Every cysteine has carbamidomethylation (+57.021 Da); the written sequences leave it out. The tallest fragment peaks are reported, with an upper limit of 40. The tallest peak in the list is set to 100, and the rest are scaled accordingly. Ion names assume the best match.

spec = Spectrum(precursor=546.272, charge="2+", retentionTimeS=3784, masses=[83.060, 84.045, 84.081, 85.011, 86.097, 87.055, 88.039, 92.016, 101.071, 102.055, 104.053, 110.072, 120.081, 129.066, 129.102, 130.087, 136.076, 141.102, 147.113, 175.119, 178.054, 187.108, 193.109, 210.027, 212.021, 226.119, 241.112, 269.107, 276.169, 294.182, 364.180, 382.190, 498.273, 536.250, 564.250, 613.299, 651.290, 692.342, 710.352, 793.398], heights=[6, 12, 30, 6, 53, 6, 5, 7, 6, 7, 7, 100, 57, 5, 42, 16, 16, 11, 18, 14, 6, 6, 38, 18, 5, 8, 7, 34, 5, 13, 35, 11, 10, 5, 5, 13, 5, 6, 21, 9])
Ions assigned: y1 (147.113), y2 (294.182), y4 (498.273), y5 (613.299), y6 (710.352), b2 (269.107), b3 (382.190), b6 (651.290), y1-H2O (129.102), y1-NH3 (130.087), y2-H2O (276.169), b3-H2O (364.180), a2 (241.112), int(PN[Deamidated]GFF) (564.250), imm(K-NH3) (84.081), imm(L/I) (86.097), imm(M) (104.053), imm(H) (110.072), imm(F) (120.081)
ID: HMLPN[Deamidated]GFFK [secure]
PTMs: deamidation on N5
Monoisotopic mass: 1090.5270 Da
Bonds covered: 7 of 8
Source protein: Ribosomal protein L32, putative (BN1205_108820, B6KLD4)
Location: 67-75
Taxon: Toxoplasma gondii
Order not shown by the fragments: H1-M2

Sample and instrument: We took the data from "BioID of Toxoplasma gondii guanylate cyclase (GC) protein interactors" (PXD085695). Sample: Toxoplasma gondii RH. Sample details: strain: RH; material: tachyzoites (purified from human foreskin fibroblasts); treatment: biotin 160 µM; time: 18 h; medium: D10 medium on human foreskin fibroblasts; extract: streptavidin pull-down of biotinylated proteins, on-bead trypsin digest. Digested with trypsin. The instrument in this experiment was Q Exactive.